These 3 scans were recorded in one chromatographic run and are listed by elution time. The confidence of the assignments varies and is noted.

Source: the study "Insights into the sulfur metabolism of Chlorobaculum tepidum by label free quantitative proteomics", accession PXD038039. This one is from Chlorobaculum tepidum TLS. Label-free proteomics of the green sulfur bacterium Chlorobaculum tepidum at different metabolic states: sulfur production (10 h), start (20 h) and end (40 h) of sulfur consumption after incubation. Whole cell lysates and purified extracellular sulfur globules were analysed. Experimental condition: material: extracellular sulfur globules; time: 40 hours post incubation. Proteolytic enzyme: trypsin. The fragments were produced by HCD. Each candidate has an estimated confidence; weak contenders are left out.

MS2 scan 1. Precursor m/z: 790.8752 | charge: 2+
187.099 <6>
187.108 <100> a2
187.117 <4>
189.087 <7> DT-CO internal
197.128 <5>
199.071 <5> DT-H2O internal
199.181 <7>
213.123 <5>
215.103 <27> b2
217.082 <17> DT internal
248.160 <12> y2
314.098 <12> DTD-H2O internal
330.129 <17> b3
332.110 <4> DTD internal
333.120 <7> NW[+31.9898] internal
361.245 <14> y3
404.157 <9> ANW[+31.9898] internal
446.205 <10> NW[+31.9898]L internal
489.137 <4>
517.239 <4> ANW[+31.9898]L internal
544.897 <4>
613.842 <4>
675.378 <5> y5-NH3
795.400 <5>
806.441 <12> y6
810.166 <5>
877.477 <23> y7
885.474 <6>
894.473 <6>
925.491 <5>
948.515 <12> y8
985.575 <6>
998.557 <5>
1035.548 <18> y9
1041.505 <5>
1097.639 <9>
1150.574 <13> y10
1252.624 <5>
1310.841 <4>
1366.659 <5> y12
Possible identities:
  DVDTDSAANW[+31.9898]LLTK | 85%
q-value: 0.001
Protein match: Transcription antitermination protein NusB (nusB, Q8KBS4)
Stretches of unproven order: D1-V2, N9-L11, T13-K14

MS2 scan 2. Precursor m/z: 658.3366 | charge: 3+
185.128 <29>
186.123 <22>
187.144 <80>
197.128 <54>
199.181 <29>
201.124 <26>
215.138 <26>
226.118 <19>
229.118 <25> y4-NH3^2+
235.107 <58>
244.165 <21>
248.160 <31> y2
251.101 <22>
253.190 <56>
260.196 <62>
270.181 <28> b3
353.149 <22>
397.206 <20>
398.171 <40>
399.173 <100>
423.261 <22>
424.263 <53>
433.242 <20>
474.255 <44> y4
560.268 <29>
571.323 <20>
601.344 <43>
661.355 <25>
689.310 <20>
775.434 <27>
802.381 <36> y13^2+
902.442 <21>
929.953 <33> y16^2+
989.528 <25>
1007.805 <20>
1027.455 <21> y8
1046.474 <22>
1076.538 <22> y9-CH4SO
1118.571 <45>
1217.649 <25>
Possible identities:
  IGVVDYGKIFQM[+15.9949]MPETK isolated at M+1 | 60%
  IGVVDYGKIFQMM[+15.9949]PETK isolated at M+1 | 25%
Too few site-determining ions to place the modification firmly.
Protein match: Outer membrane protein OmpH (ompH, Q8KFR8)

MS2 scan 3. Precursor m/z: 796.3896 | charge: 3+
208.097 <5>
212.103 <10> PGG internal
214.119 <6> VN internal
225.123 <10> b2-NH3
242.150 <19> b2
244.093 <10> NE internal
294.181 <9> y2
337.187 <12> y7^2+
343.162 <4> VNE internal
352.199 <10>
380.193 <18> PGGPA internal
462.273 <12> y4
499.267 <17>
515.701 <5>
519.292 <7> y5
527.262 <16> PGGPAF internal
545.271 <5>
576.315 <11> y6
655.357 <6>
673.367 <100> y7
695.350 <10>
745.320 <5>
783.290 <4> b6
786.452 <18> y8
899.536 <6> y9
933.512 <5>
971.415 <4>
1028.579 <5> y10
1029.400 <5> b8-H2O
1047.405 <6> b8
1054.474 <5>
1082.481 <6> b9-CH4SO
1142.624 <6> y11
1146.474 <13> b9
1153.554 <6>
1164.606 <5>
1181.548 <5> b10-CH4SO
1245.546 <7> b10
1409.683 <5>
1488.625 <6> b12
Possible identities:
  LQM[+15.9949]ENEYTVVNEIIPGGPAFK with a sodium ion in place of a proton (+21.982 Da); the site is not settled | 90%
Protein match: Carboxyl-terminal protease (prc, Q8KDJ6)